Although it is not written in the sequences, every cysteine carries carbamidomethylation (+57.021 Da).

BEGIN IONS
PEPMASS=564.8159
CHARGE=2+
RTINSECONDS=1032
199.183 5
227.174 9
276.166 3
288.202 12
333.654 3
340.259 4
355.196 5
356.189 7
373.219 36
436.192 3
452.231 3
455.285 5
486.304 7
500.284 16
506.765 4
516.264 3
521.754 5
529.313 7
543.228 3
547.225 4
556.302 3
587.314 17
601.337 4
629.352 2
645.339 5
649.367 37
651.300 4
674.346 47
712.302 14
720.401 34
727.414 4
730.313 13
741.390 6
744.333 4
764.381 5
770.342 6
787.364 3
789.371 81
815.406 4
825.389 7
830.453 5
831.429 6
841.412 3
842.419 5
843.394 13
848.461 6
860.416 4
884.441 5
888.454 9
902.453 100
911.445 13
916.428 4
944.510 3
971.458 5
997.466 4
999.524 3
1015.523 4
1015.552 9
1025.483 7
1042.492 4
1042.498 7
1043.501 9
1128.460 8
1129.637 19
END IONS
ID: LLLDSSPDLR - 0.65 or ILLDSSPDLR - 0.30
Precursor neutral mass: 1127.617 Da
Explained peaks under the best match: 199.183 a2, 227.174 b2, 288.202 y2, 340.259 b3, 455.285 b4, 500.284 y4, 556.302 precursor-NH3++, 587.314 y5, 629.352 b6, 674.346 y6, 789.371 y7, 884.441 y8-H2O, 902.453 y8
Probably mixed in: EGTGHTFIQAYIPTR (3+), giving 276.166 y2, 373.219 y3, 486.304 y4, 649.367 y5, 720.401 y6, 730.313 b7, 843.394 b8, 848.461 y7, 971.458 b9, 1042.492 b10

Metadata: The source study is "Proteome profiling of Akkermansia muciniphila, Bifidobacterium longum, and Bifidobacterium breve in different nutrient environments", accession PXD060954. Sample organism: Akkermansia muciniphila ATCC BAA-835. The digest was prepared with trypsin. Source instrument: timsTOF Pro.